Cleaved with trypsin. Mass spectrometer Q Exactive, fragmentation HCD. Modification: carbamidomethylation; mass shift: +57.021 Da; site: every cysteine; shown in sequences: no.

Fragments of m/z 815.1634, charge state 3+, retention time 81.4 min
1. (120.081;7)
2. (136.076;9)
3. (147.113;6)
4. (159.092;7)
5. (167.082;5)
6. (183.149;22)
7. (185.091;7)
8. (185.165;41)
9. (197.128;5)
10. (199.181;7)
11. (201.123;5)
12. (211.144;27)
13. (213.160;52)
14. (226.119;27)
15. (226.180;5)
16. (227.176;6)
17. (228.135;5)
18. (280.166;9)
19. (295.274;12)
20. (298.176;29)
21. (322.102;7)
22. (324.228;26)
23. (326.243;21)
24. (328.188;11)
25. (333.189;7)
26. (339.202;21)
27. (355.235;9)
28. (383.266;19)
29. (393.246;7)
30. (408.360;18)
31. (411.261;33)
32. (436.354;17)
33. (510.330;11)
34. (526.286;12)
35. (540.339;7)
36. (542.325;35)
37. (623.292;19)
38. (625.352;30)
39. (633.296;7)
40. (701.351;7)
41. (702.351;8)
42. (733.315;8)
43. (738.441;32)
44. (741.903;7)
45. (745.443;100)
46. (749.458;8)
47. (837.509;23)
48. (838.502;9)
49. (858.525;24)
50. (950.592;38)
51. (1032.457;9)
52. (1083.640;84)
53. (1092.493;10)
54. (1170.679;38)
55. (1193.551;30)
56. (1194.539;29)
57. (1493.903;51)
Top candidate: VIIVDPSLIPLLSPQLPSLTTVK
Confidence: 0.90
Bonds covered: 10 of 22 | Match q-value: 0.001 | Precursor neutral mass: 2442.468 Da | Residues whose order the peaks leave open: V1-I2, V4-D5, P6-L8, P10-L12, P14-Q15, P17-V22
Annotated peaks: y1 147.113; int. PS-H2O 167.082; int. IP-CO 183.149; int. PS 185.091; a2 185.165; int. II-CO 199.181; int. SL 201.123; int. IP 211.144; b2 213.160; int. PQ 226.119; int. II 227.176; int. PSL-H2O 280.166; int. PSL 298.176; int. LIP 324.228; b3 326.243; int. IVD 328.188; int. PQL 339.202; int. PSLI 411.261; b5 540.339; y10^2 542.325; y14-H2O^2 738.441; y7 745.443; b8 837.509; y8 858.525; b9 950.592; y10 1083.640; y11 1170.679; y14 1493.903